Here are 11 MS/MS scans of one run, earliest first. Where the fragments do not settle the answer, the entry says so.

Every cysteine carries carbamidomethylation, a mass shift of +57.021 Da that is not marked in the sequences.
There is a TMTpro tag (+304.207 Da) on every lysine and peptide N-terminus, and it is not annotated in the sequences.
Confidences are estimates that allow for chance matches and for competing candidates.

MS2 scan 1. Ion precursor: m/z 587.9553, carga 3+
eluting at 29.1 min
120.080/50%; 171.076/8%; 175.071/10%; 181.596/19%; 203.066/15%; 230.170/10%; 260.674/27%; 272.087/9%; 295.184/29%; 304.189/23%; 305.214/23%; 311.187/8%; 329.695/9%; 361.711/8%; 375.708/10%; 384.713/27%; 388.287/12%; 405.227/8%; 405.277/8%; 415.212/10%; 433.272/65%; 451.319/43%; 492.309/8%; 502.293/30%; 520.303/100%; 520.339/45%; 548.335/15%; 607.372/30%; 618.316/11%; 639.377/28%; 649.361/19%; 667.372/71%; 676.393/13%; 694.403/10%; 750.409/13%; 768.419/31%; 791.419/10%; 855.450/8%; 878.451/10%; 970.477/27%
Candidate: QSFTSDSSS[Phospho]K
Confidence in the match: 99%
Neutral mass: 1760.844 Da
Interpreted peaks: [(120.08, "imm(F)"), (175.07, "internal-SS"), (203.07, "internal-SD"), (260.67, "y2-H3PO4 2+"), (304.19, "y3-H3PO4 2+"), (305.21, "tag ion"), (405.28, "a1"), (433.27, "b1"), (451.32, "y1"), (492.31, "a2"), (502.29, "b2-H2O"), (520.30, "b2"), (520.34, "y2-H3PO4"), (607.37, "y3-H3PO4"), (618.32, "y2"), (639.38, "a3"), (649.36, "b3-H2O"), (667.37, "b3"), (694.40, "y4-H3PO4"), (750.41, "b4-H2O"), (768.42, "b4"), (855.45, "b5"), (970.48, "b6")]

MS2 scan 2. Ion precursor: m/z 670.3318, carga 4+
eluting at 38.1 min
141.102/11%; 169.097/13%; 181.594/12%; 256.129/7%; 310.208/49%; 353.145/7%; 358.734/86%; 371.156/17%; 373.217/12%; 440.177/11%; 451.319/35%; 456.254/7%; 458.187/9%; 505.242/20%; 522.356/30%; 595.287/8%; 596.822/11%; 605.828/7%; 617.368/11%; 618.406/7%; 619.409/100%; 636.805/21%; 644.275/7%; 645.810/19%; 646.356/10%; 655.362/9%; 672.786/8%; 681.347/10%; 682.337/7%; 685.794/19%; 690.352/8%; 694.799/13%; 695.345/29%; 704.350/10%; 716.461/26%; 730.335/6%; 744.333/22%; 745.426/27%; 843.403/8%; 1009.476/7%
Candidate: RS[Phospho]SQPS[Phospho]PTTVPASDSPPAK
Confidence in the match: 50%
Alternatives: RSS[Phospho]QPS[Phospho]PTTVPASDSPPAK (40%)
The peaks do not settle the modification site.
Neutral mass: 2677.298 Da
Interpreted peaks (top candidate): [(141.10, "internal-PA-CO"), (169.10, "internal-PA"), (256.13, "internal-PAS"), (310.21, "y3 2+"), (358.73, "y4 2+"), (371.16, "internal-PASD"), (373.22, "b4-H3PO4 2+"), (451.32, "y1"), (458.19, "internal-PASDS"), (505.24, "b6-H3PO4 2+"), (522.36, "y2"), (617.37, "b3-H3PO4"), (619.41, "y3"), (644.28, "b8-H2O 2+"), (694.80, "b9-H2O 2+"), (704.35, "b10-H3PO4 2+"), (716.46, "y4"), (744.33, "b10-H2O 2+"), (745.43, "b4-H3PO4"), (843.40, "b4"), (1009.48, "b6-H3PO4")]

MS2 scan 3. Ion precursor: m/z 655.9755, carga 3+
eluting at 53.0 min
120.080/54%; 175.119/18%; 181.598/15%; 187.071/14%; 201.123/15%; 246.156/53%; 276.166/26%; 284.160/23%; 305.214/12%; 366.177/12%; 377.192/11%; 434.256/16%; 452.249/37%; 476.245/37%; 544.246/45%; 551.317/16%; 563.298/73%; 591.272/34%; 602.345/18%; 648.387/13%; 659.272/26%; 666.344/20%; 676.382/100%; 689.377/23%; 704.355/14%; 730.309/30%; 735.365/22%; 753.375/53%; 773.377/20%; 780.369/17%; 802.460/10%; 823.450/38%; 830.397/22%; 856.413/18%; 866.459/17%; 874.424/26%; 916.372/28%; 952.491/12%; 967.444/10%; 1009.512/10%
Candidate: M[Oxidation]VDSLQTS[Phospho]LDAETR
Confidence in the match: 95%
Neutral mass: 1964.905 Da
Interpreted peaks: [(175.12, "y1"), (276.17, "y2"), (305.21, "tag ion"), (452.25, "b1"), (476.25, "y4"), (551.32, "b2"), (591.27, "y5"), (602.35, "b3-CH4SO"), (666.34, "b3"), (689.38, "b4-CH4SO"), (704.36, "y6"), (735.37, "b4-H2O"), (753.38, "b4"), (773.38, "y7-H3PO4"), (802.46, "b5-CH4SO"), (866.46, "b5"), (874.42, "y8-H3PO4")]

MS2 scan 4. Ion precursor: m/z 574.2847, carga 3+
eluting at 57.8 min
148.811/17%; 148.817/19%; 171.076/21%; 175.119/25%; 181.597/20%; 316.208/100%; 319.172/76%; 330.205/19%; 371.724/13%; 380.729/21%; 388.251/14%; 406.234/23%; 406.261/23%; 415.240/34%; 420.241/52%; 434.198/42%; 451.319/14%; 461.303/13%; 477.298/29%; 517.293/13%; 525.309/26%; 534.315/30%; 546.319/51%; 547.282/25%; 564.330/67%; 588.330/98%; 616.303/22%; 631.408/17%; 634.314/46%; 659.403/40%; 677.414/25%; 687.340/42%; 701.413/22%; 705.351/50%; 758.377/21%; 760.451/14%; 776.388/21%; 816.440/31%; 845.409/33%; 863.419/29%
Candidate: TASLT[Phospho]SAASIDGSR
Confidence in the match: 75%
Alternatives: TASLTS[Phospho]AASIDGSR (15%); TAS[Phospho]LTSAASIDGSR (5%)
The peaks do not settle the modification site.
Neutral mass: 1719.832 Da
Interpreted peaks (top candidate): [(175.12, "y1"), (319.17, "y3"), (406.26, "b1"), (434.20, "y4"), (477.30, "b2"), (546.32, "b3-H2O"), (547.28, "y5"), (564.33, "b3"), (616.30, "y6-H2O"), (634.31, "y6"), (659.40, "b4-H2O"), (677.41, "b4"), (687.34, "y7-H2O"), (705.35, "y7"), (758.38, "y8-H2O"), (760.45, "b5-H3PO4"), (776.39, "y8"), (845.41, "y9-H2O"), (863.42, "y9")]

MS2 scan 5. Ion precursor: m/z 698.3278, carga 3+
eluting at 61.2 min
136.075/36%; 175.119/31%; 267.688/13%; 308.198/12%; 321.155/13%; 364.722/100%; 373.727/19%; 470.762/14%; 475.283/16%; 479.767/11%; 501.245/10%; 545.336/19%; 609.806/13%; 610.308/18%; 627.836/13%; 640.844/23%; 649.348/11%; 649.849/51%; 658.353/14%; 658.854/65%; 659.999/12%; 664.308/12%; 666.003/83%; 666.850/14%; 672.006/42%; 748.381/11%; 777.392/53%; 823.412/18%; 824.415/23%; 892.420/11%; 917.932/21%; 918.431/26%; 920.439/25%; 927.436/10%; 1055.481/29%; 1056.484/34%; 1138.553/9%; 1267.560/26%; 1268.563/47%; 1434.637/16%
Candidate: RTPS[Phospho]PDYDLYYYR
Confidence in the match: 98%
Neutral mass: 2091.962 Da
Interpreted peaks: [(136.08, "imm(Y)"), (175.12, "y1"), (321.16, "y2-NH3"), (364.72, "b4-H3PO4 2+"), (470.76, "b6-H3PO4 2+"), (501.25, "y3"), (545.34, "b2-NH3"), (609.81, "b8-H3PO4 2+"), (610.31, "b8-H3PO4 2+ isotope"), (664.31, "y4"), (777.39, "y5"), (892.42, "y6"), (1055.48, "y7"), (1056.48, "y7 isotope"), (1267.56, "y9")]

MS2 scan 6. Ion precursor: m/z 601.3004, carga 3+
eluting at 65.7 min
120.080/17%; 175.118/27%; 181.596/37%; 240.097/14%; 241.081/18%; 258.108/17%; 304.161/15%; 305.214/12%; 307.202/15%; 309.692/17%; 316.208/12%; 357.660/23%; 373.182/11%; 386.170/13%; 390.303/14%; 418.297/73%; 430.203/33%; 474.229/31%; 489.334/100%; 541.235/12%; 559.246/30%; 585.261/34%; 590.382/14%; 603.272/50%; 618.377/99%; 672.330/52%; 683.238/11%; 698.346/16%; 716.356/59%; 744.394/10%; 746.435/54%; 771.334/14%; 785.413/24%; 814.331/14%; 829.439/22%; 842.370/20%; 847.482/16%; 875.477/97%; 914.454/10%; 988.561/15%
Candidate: LAEQELIETS[Phospho]ER
Confidence in the match: 98%
Neutral mass: 1800.879 Da
Interpreted peaks: [(175.12, "y1"), (240.10, "internal-EQ-H2O"), (258.11, "internal-EQ"), (304.16, "y2"), (305.21, "tag ion"), (373.18, "y3-H3PO4"), (390.30, "a1"), (418.30, "b1"), (474.23, "y4-H3PO4"), (489.33, "b2"), (590.38, "a3"), (603.27, "y5-H3PO4"), (618.38, "b3"), (683.24, "y5-H2O"), (716.36, "y6-H3PO4"), (746.44, "b4"), (814.33, "y6"), (829.44, "y7-H3PO4"), (847.48, "a5"), (875.48, "b5"), (988.56, "b6")]

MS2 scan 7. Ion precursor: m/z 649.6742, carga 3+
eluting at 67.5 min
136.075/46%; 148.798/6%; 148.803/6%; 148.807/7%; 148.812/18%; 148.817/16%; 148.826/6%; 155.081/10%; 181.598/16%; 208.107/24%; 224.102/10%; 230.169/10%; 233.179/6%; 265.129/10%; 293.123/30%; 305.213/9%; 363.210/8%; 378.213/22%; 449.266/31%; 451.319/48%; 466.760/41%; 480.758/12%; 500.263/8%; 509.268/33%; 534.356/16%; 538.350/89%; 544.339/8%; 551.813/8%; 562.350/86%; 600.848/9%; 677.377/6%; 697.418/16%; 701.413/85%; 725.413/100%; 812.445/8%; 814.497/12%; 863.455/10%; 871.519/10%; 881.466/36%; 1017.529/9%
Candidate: GSIYSS[Phospho]PGLYSK
Confidence in the match: 98%
Neutral mass: 1946.001 Da
Interpreted peaks: [(136.08, "imm(Y)"), (155.08, "internal-PG"), (305.21, "tag ion"), (449.27, "b2"), (451.32, "y1"), (534.36, "a3"), (538.35, "y2"), (544.34, "b3-H2O"), (562.35, "b3"), (697.42, "a4"), (701.41, "y3"), (725.41, "b4"), (812.45, "b5"), (814.50, "y4"), (871.52, "y5"), (881.47, "b6-H3PO4")]

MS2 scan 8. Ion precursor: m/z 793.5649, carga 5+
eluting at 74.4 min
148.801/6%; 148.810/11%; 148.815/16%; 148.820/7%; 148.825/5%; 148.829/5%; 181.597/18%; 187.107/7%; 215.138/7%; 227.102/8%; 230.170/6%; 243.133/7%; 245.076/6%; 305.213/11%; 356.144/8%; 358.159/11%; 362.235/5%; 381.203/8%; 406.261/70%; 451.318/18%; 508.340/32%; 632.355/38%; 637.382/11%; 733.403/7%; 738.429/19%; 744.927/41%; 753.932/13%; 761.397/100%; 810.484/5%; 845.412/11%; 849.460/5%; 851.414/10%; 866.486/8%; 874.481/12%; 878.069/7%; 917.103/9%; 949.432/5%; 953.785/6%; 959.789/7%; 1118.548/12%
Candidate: TPEELEDVS[Phospho]DLEDDHEVRS[Phospho]HTSIQTEGK
Confidence in the match: 25%
Alternatives: TPEELEDVS[Phospho]DLEDDHEVRSHTS[Phospho]IQTEGK (20%); TPEELEDVS[Phospho]DLEDDHEVRSHT[Phospho]SIQTEGK (15%); TPEELEDVSDLEDDHEVRS[Phospho]HTS[Phospho]IQTEGK (10%)
The peaks do not settle the modification site.
Neutral mass: 3962.788 Da
Interpreted peaks (top candidate): [(215.14, "internal-EL-CO"), (227.10, "internal-PE"), (243.13, "internal-EL"), (245.08, "internal-ED"), (305.21, "tag ion"), (356.14, "internal-PEE"), (358.16, "internal-LED"), (406.26, "b1"), (451.32, "y1"), (508.34, "y2"), (632.36, "b3"), (637.38, "y3"), (733.40, "a4"), (738.43, "y4"), (761.40, "b4"), (849.46, "y5-NH3"), (866.49, "y5"), (874.48, "b5"), (1118.55, "b7")]

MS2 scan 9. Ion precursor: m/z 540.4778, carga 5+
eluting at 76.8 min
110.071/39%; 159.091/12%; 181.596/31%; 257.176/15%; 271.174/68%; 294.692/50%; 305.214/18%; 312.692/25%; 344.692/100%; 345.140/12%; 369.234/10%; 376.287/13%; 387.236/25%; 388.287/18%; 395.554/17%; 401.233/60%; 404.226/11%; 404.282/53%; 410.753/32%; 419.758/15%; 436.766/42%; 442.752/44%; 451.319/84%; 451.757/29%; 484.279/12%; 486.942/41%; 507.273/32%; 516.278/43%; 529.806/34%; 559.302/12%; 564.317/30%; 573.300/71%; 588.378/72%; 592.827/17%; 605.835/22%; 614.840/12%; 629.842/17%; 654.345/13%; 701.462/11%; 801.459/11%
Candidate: VHM[Oxidation]ITENINTS[Phospho]WGNIHK
Confidence in the match: 95%
Alternatives: VHM[Oxidation]ITENINT[Phospho]SWGNIHK (5%)
The peaks do not settle the modification site.
Neutral mass: 2697.353 Da
Interpreted peaks (top candidate): [(110.07, "imm(H)"), (159.09, "imm(W)"), (271.17, "b2 2+"), (294.69, "y2 2+"), (305.21, "tag ion"), (344.69, "b3 2+"), (345.14, "internal-TEN"), (376.29, "a1"), (401.23, "b4 2+"), (404.28, "b1"), (436.77, "y5 2+"), (442.75, "b5-H2O 2+"), (451.32, "y1"), (451.76, "b5 2+"), (507.27, "b6-H2O 2+"), (516.28, "b6 2+"), (529.81, "y6 2+"), (564.32, "y7-H3PO4 2+"), (573.30, "b7 2+"), (588.38, "y2"), (614.84, "y8-H3PO4 2+"), (629.84, "b8 2+"), (701.46, "y3"), (801.46, "b4")]

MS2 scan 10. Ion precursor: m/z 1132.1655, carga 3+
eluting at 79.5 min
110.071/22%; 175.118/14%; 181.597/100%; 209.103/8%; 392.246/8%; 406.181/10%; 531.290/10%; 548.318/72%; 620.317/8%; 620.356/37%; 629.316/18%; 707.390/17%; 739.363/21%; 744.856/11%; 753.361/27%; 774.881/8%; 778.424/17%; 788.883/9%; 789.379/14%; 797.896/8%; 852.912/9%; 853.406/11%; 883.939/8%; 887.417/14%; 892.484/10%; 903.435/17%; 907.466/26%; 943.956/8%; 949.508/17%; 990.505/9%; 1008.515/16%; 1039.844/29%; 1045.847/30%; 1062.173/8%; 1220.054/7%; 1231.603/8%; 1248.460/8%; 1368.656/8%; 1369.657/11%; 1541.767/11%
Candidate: SLDSAETYS[Phospho]QHAQSLDGT[Phospho]M[Oxidation]GSSIPLYR
Confidence in the match: 55%
Alternatives: SLDSAETYS[Phospho]QHAQS[Phospho]LDGTM[Oxidation]GSSIPLYR (30%); SLDSAETYS[Phospho]QHAQSLDGTM[Oxidation]GS[Phospho]SIPLYR (5%)
The peaks do not settle the modification site.
Neutral mass: 3393.475 Da
Interpreted peaks (top candidate): [(110.07, "imm(H)"), (175.12, "y1"), (209.10, "internal-HA"), (392.25, "b1"), (531.29, "y4-NH3"), (548.32, "y4"), (620.36, "b3"), (707.39, "b4"), (753.36, "b11-H3PO4 2+"), (778.42, "b5"), (788.88, "b12-H3PO4 2+"), (789.38, "b12-H3PO4 2+ isotope"), (852.91, "b13-H3PO4 2+"), (892.48, "y8"), (907.47, "b6"), (990.51, "b7-H2O"), (1008.52, "b7"), (1368.66, "b10-H3PO4"), (1369.66, "b10-H3PO4 isotope")]

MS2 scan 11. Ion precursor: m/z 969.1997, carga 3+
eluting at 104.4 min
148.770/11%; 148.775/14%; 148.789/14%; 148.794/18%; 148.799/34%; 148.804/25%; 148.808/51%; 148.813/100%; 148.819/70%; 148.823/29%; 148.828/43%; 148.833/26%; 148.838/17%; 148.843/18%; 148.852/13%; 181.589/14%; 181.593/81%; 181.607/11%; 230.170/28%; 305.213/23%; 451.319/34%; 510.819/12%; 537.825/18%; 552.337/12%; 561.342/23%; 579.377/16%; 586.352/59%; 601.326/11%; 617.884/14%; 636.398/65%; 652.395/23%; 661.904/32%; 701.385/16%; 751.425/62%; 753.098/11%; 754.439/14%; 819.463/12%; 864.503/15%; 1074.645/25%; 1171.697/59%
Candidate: KDS[Phospho]VTLSWEPPLIDGGAK
Confidence in the match: 90%
Alternatives: KDSVT[Phospho]LSWEPPLIDGGAK (5%)
The peaks do not settle the modification site.
Neutral mass: 2904.577 Da
Interpreted peaks (top candidate): [(305.21, "tag ion"), (451.32, "y1"), (510.82, "b4-H3PO4 2+"), (537.83, "y8 2+"), (561.34, "b5-H3PO4 2+"), (579.38, "y3"), (586.35, "y9 2+"), (601.33, "b5-H2O 2+"), (617.88, "b6-H3PO4 2+"), (636.40, "y4"), (701.39, "b7-H2O 2+"), (751.43, "y5"), (754.44, "b8-H3PO4 2+"), (864.50, "y6"), (1074.65, "y8"), (1171.70, "y9")]

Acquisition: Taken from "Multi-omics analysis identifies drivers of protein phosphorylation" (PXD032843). The sample was obtained from Mus musculus. The study asks which genetic factors drive protein phosphorylation across genetically diverse mice. Heart, kidney and liver from one male and one female mouse of each of 58 Collaborative Cross strains were profiled for proteins, phosphopeptides and transcripts. Phosphorylation QTL were mapped and mediation analysis identified kinases and other regulators. Each run is a TMT multiplex of many mice. The digesting enzyme was trypsin. Peptides were fragmented with HCD.